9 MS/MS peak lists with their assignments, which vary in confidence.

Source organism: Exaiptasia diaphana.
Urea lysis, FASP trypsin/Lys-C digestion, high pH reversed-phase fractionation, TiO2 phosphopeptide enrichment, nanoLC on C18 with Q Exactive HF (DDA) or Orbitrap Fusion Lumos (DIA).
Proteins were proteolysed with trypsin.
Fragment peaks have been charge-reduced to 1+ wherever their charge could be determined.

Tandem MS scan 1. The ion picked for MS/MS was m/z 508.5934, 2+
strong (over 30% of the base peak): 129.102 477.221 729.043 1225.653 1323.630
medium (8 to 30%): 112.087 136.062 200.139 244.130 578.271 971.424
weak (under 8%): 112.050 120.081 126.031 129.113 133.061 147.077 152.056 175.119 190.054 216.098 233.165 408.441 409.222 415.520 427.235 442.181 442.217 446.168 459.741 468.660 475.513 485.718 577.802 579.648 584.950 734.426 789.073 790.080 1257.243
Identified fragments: nothing assigned
Suggested sequence: no reliable match
Observed mass: 1015.172 Da

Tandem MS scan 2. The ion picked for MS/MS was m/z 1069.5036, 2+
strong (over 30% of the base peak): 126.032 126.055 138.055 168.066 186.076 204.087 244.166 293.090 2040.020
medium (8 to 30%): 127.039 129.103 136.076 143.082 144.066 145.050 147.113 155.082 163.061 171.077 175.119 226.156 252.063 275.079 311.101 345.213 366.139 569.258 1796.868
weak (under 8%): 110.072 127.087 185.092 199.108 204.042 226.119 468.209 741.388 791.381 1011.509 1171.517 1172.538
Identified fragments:
147.113  y1 +K
244.166  y2 +P
345.213  y3 +T
144.066  b1 +[Acetyl]-T
1171.517  b11
129.103  y1-H2O
226.156  y2-H2O
468.209  b5-H2O
569.258  b6-H2O
1796.868  b18-H3PO4
Suggested sequence: [Acetyl]-TSGPTTPERSDS[Phospho]AITGLTPK [35%]; alternatively [Acetyl]-TSGPTTPERSDSAIT[Phospho]GLTPK [25%]; alternatively [Acetyl]-TSGPT[Phospho]TPERSDSAITGLTPK [15%]
Positional isomers that this scan does not fully resolve.
Observed mass: 2136.993 Da

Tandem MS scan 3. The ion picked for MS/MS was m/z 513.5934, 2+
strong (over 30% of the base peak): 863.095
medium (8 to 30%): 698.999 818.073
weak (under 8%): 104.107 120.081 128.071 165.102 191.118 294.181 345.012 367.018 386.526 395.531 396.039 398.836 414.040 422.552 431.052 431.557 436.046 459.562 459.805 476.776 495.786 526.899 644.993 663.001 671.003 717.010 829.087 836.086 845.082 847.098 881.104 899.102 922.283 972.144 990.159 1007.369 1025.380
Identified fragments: nothing assigned
Suggested sequence: not identified
Observed mass: 1025.172 Da

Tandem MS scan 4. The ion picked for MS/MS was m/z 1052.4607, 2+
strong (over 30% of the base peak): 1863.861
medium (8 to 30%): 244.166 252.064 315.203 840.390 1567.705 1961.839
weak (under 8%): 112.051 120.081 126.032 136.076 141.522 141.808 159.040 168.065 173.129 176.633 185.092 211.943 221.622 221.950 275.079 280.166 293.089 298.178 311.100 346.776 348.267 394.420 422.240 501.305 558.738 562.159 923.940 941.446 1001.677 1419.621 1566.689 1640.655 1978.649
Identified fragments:
244.166  y2 +PK
315.203  y3 +A
501.305  y5 +SV
1961.839  y17
298.178  y3-NH3
1419.621  y13-H3PO4
1566.689  y14-H3PO4
840.390  y15-H3PO4^2+
1863.861  y17-H3PO4
422.240  b5-H2O
185.092  int(PS)
120.081  imm(F)
Suggested sequence: AAPSLFS[Phospho]DDDEDLFSVAPK [80%]
Observed mass: 2102.907 Da

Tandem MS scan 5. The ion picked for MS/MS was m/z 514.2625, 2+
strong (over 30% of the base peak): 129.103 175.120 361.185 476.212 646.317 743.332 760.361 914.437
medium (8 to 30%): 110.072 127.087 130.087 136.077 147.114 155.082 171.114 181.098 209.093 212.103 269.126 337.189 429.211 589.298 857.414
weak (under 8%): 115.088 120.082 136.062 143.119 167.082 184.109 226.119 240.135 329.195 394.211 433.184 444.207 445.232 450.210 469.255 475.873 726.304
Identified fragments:
175.120  y1 +R
361.185  y3 +GE
476.212  y4 +D
589.298  y5 +I
646.317  y6 +G
760.361  y7 +N
857.414  y8 +P
429.211  y8^2+
914.437  y9 +G
171.114  b2 +IG
743.332  y7-NH3
143.119  a2
127.087  int(GP-CO)
155.082  int(GP)
184.109  int(PN-CO)
212.103  int(PN)
269.126  int(GPN)
Suggested sequence: IGPNGIDGER [99%]
Modifications: none
Elemental formula: C42H70N14O16
Mass error: +1.0 ppm
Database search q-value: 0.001
Observed mass: 1026.510 Da

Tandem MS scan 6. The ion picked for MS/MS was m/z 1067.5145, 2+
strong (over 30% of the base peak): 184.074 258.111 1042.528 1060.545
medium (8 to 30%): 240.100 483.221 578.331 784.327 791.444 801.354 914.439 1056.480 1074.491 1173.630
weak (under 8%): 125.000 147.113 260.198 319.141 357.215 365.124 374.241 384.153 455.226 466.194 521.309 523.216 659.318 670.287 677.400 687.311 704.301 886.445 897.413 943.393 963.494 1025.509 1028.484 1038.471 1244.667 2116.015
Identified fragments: nothing assigned
Suggested sequence: no confident match
Observed mass: 2133.014 Da

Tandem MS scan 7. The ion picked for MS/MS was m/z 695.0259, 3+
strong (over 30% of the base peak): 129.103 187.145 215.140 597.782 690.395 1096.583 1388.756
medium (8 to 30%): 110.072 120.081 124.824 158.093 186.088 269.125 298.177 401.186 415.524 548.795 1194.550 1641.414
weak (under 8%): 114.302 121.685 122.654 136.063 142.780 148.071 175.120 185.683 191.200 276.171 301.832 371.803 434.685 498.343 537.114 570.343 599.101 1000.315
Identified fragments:
175.120  y1 +R
276.171  y2 +T
690.395  y6
1194.550  y10
597.782  y10^2+
186.088  b2 +NA
1096.583  y10-H3PO4
548.795  y10-H3PO4^2+
269.125  b3-H2O
158.093  a2
187.145  int(TI-CO)
215.140  int(TI)
120.081  imm(F)
Suggested sequence: NATITLFKPPET[Phospho]PLFGTR [90%]
Modifications: phosphorylation on T12
Elemental formula: C93H148N23O29P
Mass error: +0.4 ppm
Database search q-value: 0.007
Observed mass: 2082.056 Da

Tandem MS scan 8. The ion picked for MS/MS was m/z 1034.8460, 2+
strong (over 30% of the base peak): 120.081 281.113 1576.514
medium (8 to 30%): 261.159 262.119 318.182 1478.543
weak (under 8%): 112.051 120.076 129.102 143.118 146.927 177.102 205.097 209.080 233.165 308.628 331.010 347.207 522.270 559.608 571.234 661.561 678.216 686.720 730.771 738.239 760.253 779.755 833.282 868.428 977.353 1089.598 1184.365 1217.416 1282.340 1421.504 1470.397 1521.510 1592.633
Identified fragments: nothing assigned
Suggested sequence: unidentified
Observed mass: 2067.677 Da

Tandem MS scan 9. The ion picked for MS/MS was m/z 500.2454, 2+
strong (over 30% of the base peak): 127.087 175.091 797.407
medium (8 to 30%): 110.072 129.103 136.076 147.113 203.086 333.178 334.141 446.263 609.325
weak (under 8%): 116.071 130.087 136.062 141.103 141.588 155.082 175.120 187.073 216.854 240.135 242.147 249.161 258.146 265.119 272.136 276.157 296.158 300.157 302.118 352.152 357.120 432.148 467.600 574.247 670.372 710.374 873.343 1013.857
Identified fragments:
147.113  y1 +K
276.157  y2 +E
333.178  y3 +G
446.263  y4 +L
609.325  y5 +Y
710.374  y6 +T
797.407  y7 +S
203.086  b2 +AM
129.103  y1-H2O
130.087  y1-NH3
258.146  y2-H2O
296.158  y5-H2O^2+
175.091  a2
187.073  int(GE)
265.119  int(TY)
300.157  int(LGE)
334.141  int(STY-H2O)
352.152  int(STY)
136.076  imm(Y)
Suggested sequence: AMSTYLGEK [99%]
Modifications: none
Elemental formula: C43H70N10O15S
Mass error: +2.0 ppm
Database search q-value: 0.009
Observed mass: 998.476 Da